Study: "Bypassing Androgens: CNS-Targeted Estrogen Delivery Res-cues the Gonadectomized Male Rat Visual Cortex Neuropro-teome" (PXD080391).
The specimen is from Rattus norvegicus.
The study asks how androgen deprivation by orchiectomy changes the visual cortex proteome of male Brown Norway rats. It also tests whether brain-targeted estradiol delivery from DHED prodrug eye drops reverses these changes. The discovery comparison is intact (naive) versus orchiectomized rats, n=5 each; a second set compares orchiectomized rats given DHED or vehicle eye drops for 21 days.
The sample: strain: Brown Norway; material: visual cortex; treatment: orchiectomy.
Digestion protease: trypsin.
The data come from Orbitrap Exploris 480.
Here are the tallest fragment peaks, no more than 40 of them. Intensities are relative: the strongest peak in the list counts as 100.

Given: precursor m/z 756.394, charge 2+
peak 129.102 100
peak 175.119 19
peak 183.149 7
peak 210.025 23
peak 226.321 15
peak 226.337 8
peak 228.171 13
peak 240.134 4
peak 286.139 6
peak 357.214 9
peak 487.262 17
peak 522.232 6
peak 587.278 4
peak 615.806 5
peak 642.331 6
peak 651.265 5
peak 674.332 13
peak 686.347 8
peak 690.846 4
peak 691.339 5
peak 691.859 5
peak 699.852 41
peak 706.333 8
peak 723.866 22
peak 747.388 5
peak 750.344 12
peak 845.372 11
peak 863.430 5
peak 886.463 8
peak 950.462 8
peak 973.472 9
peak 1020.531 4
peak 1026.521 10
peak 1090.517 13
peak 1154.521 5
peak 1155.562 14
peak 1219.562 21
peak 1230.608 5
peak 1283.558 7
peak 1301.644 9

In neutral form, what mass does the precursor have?
Take the m/z, subtract 1.00728, multiply what remains by 2, and you get 1510.773 Da.

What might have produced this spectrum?
* IPAGSLKNEDTPNR (99%)

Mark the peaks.
699.852 y13++, 175.119 y1+, 487.262 y4+, 845.372 y7+, 1301.644 y12+, 973.472 y8+, 183.149 a2+, 691.339 y13-NH3++, 1230.608 y11+, 747.388 p-H2O++, 615.806 y11++, 690.846 y13-H2O++

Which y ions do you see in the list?
y1, y4, y7, y8, y11, y12 and y13.

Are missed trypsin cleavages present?
The missed-cleavage count is 1, with no cut after K7.

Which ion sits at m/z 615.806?
The ion y11++ accounts for m/z 615.806: the last 11 residues (GSLKNEDTPNR), charge 2+.

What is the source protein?
Secretogranin-2 (Scg2, P10362), residues 571 to 584.